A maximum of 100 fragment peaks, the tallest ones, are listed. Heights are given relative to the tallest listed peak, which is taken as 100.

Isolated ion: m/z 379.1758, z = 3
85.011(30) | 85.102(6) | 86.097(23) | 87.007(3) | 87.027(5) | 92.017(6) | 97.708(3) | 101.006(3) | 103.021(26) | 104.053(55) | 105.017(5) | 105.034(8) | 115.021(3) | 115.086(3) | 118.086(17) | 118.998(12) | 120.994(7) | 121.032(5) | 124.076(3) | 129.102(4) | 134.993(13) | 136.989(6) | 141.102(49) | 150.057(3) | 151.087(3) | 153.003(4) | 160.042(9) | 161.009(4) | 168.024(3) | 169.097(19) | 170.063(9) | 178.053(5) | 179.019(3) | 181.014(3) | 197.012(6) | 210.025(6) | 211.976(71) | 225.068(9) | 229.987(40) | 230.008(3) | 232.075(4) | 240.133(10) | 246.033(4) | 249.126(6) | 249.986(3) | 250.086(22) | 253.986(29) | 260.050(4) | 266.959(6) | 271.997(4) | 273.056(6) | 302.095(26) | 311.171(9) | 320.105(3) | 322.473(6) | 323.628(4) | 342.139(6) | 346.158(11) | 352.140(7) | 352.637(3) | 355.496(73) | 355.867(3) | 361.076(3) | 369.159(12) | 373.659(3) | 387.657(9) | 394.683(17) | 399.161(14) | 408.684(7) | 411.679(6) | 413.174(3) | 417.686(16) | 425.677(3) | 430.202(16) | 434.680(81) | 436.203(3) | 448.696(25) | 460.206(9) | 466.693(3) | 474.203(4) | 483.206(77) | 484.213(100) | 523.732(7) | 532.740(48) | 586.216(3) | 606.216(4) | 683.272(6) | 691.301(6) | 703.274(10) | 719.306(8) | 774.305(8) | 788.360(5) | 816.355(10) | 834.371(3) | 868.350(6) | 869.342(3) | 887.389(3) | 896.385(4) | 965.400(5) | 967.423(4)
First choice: APAAAAPEGLMV plus a calcium ion in place of two protons (+37.947 Da), site not determined (0.75)
Explained peaks:
- imm. L/I, 86.10
- imm. M, 104.05
- y_1, 118.09
- a_2, 141.10
- b_2-H2O, 151.09
- b_2, 169.10
- b_3, 240.13
- y_2, 249.13
- b_4, 311.17
- y_11 3+, 355.50
- y_5, 586.22
- y_6, 683.27
- b_9, 774.31
- b_10, 887.39
- y_9, 896.39
- y_10, 967.42

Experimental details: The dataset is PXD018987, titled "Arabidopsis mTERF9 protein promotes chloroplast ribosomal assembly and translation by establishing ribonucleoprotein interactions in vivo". The biological material was derived from Arabidopsis thaliana. The sample was digested using trypsin. MS instrument: Q Exactive.